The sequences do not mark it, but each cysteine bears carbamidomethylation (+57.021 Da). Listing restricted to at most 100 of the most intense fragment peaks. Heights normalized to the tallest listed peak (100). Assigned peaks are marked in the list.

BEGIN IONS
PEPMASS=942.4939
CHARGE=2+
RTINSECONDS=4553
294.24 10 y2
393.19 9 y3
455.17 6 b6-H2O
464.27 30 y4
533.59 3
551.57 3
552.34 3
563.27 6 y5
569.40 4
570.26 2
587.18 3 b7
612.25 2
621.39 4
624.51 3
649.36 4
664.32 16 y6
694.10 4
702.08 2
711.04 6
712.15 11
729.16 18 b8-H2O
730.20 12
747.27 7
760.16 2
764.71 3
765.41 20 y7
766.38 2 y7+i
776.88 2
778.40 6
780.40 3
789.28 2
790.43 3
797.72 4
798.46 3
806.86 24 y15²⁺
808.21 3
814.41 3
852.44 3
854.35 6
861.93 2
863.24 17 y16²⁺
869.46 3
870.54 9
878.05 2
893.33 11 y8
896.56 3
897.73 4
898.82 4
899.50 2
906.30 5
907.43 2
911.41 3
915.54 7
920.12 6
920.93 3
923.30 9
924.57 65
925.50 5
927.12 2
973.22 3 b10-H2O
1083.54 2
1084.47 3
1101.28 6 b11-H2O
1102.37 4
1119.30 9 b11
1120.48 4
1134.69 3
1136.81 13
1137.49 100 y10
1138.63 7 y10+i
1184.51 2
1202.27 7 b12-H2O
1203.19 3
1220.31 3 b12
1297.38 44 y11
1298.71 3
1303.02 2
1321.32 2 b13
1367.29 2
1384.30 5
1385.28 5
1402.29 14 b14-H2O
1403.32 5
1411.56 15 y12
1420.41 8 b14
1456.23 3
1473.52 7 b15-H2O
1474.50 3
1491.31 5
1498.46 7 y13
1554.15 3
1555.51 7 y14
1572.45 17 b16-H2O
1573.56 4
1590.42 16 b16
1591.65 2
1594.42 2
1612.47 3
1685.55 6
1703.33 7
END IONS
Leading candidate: GTLGGSNCPFQTTVAVLR(+6) - confident, 99%
Mods: a heavy SILAC label on R18 | Molecular formula: C74[13C]6H132N24O26S | Calculated mass: 1882.9667 Da | Mass error: +3.5 ppm | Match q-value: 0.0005 | Source protein: Heme oxygenase 2 (Hmox2, O70252) | Residues: 274-291 | Protein's organism: Mus musculus | Neutral mass: 1882.973 Da

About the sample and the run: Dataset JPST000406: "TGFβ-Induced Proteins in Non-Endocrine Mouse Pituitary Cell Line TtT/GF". Sample organism: Mus musculus. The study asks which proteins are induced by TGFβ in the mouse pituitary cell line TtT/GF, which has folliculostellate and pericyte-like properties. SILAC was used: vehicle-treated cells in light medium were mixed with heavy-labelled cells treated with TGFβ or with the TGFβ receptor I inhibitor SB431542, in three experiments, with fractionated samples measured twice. Digestion of the proteins employed trypsin. Mass spectrometer: LTQ Orbitrap. The fragment scans are low resolution (about ±0.5 m/z).